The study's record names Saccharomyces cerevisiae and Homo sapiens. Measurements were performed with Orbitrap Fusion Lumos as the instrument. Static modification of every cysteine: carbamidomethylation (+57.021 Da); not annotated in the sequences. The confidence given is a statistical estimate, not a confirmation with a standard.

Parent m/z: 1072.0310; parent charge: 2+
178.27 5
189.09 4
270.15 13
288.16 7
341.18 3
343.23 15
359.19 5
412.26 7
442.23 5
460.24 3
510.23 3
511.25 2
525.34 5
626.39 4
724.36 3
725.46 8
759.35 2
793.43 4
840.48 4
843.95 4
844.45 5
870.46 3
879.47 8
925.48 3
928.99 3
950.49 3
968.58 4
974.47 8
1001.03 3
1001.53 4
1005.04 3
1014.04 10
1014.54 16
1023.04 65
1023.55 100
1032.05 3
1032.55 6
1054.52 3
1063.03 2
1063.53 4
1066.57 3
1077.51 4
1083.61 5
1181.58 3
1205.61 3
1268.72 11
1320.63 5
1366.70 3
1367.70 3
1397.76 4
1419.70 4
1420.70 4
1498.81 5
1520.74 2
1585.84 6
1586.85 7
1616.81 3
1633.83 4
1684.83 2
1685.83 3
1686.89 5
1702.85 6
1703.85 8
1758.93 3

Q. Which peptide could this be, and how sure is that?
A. TSVATSTEGKDKDVTLS(+79.97)PVK
Conf.: very high, 99%

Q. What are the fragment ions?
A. 189.09 -> b2 | 270.15 -> b3-H2O | 288.16 -> b3 | 341.18 -> b4-H2O | 343.23 -> y3 | 359.19 -> b4 | 412.26 -> y4-H3PO4 | 442.23 -> b5-H2O | 460.24 -> b5 | 510.23 -> y4 | 525.34 -> y5-H3PO4 | 626.39 -> y6-H3PO4 | 724.36 -> y6 | 725.46 -> y7-H3PO4 | 759.35 -> b8-H2O | 793.43 -> y15-H3PO4^2+ | 840.48 -> y8-H3PO4 | 843.95 -> y16-H3PO4^2+ | 844.45 -> y16-H3PO4^2+ isotope | 879.47 -> y17-H3PO4^2+ | 968.58 -> y9-H3PO4 | 1023.04 -> p-H3PO4^2+ | 1023.55 -> p-H3PO4^2+ isotope | 1063.03 -> p-H2O^2+ | 1063.53 -> p-H2O^2+ isotope | 1066.57 -> y9 | 1077.51 -> b11 | 1083.61 -> y10-H3PO4 | 1181.58 -> y10 | 1205.61 -> b12 | 1268.72 -> y12-H3PO4 | 1320.63 -> b13 | 1366.70 -> y12 | 1367.70 -> y12 isotope | 1397.76 -> y13-H3PO4 | 1419.70 -> b14 | 1420.70 -> b14 isotope | 1498.81 -> y14-H3PO4 | 1520.74 -> b15 | 1585.84 -> y15-H3PO4 | 1586.85 -> y15-H3PO4 isotope | 1616.81 -> b16-NH3 | 1633.83 -> b16 | 1686.89 -> y16-H3PO4 | 1702.85 -> b17-H3PO4 | 1703.85 -> b17-H3PO4 isotope

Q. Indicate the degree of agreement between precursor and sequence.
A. Computed m/z 1072.0301, giving +0.8 ppm error.

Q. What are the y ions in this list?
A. y3, y4, y6, y9, y10 and y12.

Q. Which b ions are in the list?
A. b2, b3, b4, b5, b11, b12, b13, b14, b15 and b16.